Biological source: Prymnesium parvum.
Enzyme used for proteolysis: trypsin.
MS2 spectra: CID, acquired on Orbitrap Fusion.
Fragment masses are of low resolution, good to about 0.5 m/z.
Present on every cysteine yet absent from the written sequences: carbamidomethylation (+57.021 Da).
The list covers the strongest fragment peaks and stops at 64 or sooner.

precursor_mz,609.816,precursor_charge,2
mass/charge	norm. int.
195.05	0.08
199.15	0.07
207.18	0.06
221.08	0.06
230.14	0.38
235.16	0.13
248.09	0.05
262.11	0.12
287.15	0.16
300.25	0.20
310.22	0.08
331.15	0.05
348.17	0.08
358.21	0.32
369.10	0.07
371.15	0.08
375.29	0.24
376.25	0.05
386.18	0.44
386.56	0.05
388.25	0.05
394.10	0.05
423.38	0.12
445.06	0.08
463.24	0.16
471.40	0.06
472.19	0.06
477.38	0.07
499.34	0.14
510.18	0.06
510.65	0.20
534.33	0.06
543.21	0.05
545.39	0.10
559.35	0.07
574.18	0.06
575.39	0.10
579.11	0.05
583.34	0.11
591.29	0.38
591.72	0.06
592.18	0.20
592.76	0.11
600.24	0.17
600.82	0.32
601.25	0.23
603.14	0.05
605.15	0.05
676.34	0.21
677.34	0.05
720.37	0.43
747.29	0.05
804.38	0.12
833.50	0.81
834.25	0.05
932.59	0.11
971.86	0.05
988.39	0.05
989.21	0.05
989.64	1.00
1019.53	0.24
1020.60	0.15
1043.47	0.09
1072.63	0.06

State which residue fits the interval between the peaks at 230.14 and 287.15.
Gap 57.01: glycine (G), residue mass 57.02.

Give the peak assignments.
989.64 y9 | 833.50 y7 | 386.18 b4 | 720.37 y6 | 230.14 b2 | 591.29 y5 | 358.21 a4 or y3-18 | 600.82 prec-18^2 | 287.15 b3 | 499.34 b5 | 932.59 y8 | 477.38 y4 | 369.10 b4-17 | 559.35 y10^2 | 471.40 a5 | 1072.63 b10 | 248.09 y2 | 376.25 y3

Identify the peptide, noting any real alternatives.
TQGVIENTQTK - firm

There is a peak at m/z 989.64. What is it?
m/z: 989.64 | Ion: y9 | Description: the last 9 residues (GVIENTQTK), charge 1+

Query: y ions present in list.
y2, y3, y4, y5, y6, y7, y8, y9 and y10.

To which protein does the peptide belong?
Cilia- and flagella-associated protein 53 (AB1Y20_009099, A0AB34JZE6), residues 44 to 54.